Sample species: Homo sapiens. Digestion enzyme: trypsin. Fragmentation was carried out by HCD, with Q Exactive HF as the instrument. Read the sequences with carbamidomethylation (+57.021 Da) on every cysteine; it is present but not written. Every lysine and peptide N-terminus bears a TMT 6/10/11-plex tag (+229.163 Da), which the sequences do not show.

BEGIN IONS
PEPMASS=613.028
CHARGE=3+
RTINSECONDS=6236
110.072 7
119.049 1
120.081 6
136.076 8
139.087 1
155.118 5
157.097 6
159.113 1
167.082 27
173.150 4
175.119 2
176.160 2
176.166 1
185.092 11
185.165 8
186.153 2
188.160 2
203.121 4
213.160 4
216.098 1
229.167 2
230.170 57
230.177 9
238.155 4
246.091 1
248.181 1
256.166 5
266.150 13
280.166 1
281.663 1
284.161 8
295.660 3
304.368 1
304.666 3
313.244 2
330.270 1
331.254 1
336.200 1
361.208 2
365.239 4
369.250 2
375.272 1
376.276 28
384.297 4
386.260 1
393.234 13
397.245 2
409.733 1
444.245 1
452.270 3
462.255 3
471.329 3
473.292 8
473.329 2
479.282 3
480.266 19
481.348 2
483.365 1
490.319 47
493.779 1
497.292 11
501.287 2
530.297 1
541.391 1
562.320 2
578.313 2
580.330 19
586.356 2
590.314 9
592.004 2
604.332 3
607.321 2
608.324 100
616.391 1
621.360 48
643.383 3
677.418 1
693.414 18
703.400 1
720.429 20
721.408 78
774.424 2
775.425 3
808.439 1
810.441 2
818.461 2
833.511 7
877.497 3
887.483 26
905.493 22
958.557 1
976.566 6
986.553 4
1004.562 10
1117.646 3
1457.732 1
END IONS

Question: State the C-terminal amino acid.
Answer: Lysine (K).

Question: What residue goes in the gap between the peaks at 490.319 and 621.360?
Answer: The gap equals 131.041 and corresponds to methionine (M), which has a residue mass of 131.040.

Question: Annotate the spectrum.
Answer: 376.276 [y1 +K], 490.319 [y2 +N], 621.360 [y3 +M], 720.429 [y4 +V], 833.511 [y5 +L], 393.234 [b1 +Y], 480.266 [b2 +S], 608.324 [b3 +Q], 721.408 [b4 +I], 818.461 [b5 +P], 905.493 [b6 +S], 1004.562 [b7 +V], 1117.646 [b8 +L], 473.292 [y2-NH3], 604.332 [y3-NH3], 462.255 [b2-H2O], 590.314 [b3-H2O], 703.400 [b4-H2O], 887.483 [b6-H2O], 986.553 [b7-H2O], 365.239 [a1], 452.270 [a2], 580.330 [a3], 693.414 [a4], 877.497 [a6], 976.566 [a7], 157.097 [int PS-CO], 167.082 [int PS-H2O], 185.092 [int PS], 185.165 [int VL-CO], 213.160 [int VL], 216.098 [int SQ], 246.091 [int MN], 266.150 [int PSV-H2O], 284.161 [int PSV], 397.245 [int IPSV], 136.076 [Y immonium], 230.170 [intact tag]

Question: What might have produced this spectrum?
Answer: YSQIPSVLVMNK
Posterior probability: 99%